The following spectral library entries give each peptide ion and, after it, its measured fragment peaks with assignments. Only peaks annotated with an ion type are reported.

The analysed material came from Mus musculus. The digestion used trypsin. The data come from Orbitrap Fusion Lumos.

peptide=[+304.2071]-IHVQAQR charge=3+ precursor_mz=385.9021
110.071 (int. 999) <imm H>
112.087 (int. 41) <imm R-NH3>
158.092 (int. 105) <y1-NH3>
172.108 (int. 27) <internal-QA-CO>
175.119 (int. 314) <y1>
200.103 (int. 86) <internal-QA>
209.139 (int. 88) <internal-HV-CO>
228.134 (int. 60) <internal-VQ>
237.134 (int. 56) <internal-HV>
286.151 (int. 117) <y2-NH3>
299.171 (int. 29) <internal-VQA>
303.177 (int. 34) <y2>
305.214 (int. 384) <tag ion>
357.188 (int. 64) <y3-NH3>
374.214 (int. 165) <y3>
390.303 (int. 499) <a1>
418.298 (int. 973) <b1>
484.262 (int. 62) <y4-H2O>
485.246 (int. 157) <y4-NH3>
502.273 (int. 389) <y4>
527.362 (int. 136) <a2>
555.357 (int. 290) <b2>
584.314 (int. 23) <y5-NH3>
601.341 (int. 344) <y5>
738.400 (int. 202) <y6>
Match probability: 99%

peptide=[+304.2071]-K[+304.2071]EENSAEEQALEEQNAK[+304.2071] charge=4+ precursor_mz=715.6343
305.214 (int. 288) <tag ion>
451.319 (int. 704) <y1>
522.356 (int. 353) <y2>
555.325 (int. 169) <b4++>
636.398 (int. 352) <y3>
1196.672 (int. 375) <b5>
1396.754 (int. 983) <b7>
1525.797 (int. 999) <b8>
1625.858 (int. 316) <a9>
1653.853 (int. 642) <b9>
1724.890 (int. 731) <b10>
Match probability: 99%

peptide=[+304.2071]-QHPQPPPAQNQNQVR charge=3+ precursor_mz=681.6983
110.071 (int. 128) <imm H>
158.092 (int. 38) <y1-NH3>
167.117 (int. 52) <internal-PP-CO>
175.118 (int. 154) <y1>
195.112 (int. 44) <internal-PP>
198.123 (int. 42) <internal-PQ-CO>
226.118 (int. 145) <internal-PQ>
285.669 (int. 144) <b2++>
297.155 (int. 26) <internal-PAQ>
305.214 (int. 92) <tag ion>
334.196 (int. 41) <b3++>
363.176 (int. 27) <internal-HPQ>
394.208 (int. 30) <internal-PPAQ>
405.277 (int. 134) <a1>
433.272 (int. 691) <b1>
499.261 (int. 26) <y4-NH3>
516.288 (int. 33) <y4>
542.336 (int. 374) <a2>
570.331 (int. 637) <b2>
644.347 (int. 54) <y5>
741.361 (int. 29) <y6-NH3>
758.389 (int. 113) <y6>
767.447 (int. 209) <a4>
795.442 (int. 282) <b4>
886.447 (int. 120) <y7>
957.484 (int. 168) <y8>
1037.508 (int. 57) <y9-NH3>
1054.537 (int. 793) <y9>
1151.590 (int. 999) <y10>
1231.609 (int. 74) <y11-NH3>
1248.642 (int. 630) <y11>
1359.672 (int. 50) <y12-NH3>
1473.750 (int. 42) <y13>
Match probability: 99%

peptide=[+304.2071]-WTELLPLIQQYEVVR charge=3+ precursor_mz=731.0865
136.076 (int. 51) <imm Y>
175.119 (int. 124) <y1>
183.149 (int. 273) <internal-LP-CO>
211.144 (int. 222) <internal-LP>
242.149 (int. 44) <internal-IQ>
257.124 (int. 27) <internal-QQ>
257.160 (int. 37) <y2-NH3>
293.113 (int. 37) <internal-YE>
305.214 (int. 81) <tag ion>
324.228 (int. 50) <internal-LLP>
373.255 (int. 73) <y3>
403.161 (int. 46) <internal-QYE-H2O>
421.171 (int. 27) <internal-QYE>
452.286 (int. 37) <internal-PLIQ>
463.299 (int. 38) <a1>
491.293 (int. 143) <b1>
502.298 (int. 67) <y4>
574.330 (int. 50) <y9++>
592.340 (int. 135) <b2>
665.361 (int. 177) <y5>
693.389 (int. 92) <a3>
703.373 (int. 60) <b3-H2O>
721.383 (int. 999) <b3>
775.407 (int. 36) <y6-H2O>
776.392 (int. 35) <y6-NH3>
793.419 (int. 197) <y6>
806.472 (int. 135) <a4>
834.467 (int. 788) <b4>
903.467 (int. 64) <y7-H2O>
904.453 (int. 118) <y7-NH3>
919.554 (int. 52) <a5>
921.477 (int. 465) <y7>
947.550 (int. 406) <b5>
1034.561 (int. 411) <y8>
1147.645 (int. 148) <y9>
1227.672 (int. 27) <y10-NH3>
1244.697 (int. 866) <y10>
Match probability: 99%